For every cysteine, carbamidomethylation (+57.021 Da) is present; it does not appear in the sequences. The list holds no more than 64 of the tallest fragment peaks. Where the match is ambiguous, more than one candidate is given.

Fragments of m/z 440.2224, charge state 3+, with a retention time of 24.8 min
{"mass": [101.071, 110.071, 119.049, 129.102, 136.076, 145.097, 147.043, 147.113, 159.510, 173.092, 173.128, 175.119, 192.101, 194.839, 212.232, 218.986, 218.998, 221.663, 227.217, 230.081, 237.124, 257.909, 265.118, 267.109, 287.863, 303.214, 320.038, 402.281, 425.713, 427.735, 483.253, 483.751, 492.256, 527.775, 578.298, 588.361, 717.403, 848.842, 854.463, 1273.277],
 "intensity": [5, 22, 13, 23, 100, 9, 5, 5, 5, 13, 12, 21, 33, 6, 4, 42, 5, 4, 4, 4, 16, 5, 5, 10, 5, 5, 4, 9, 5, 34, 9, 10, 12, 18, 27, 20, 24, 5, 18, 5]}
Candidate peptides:
#1 YTAEHEWVKR [very strong, 99%]
Modifications: none
Chemical formula: C60H87N17O17
Theoretical neutral mass: 1317.6466 Da
Share of listed intensity explained: 66%
Bonds covered: 9 of 9
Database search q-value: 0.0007
Fragment matches: 110.071 imm(H) | 136.076 imm(Y) | 145.097 internal TA-28 | 173.092 internal TA | 175.119 y1 | 237.124 a2 | 265.118 b2 | 267.109 internal EH | 303.214 y2 | 402.281 y3 | 427.735 y6^2 | 483.253 y7-18^2 | 483.751 y7-18^2 iso1 | 492.256 y7^2 | 527.775 y8^2 | 578.298 y9^2 | 588.361 y4 | 717.403 y5 | 854.463 y6

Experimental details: Cleavage enzyme: trypsin. Data were collected with HCD fragmentation on Q Exactive.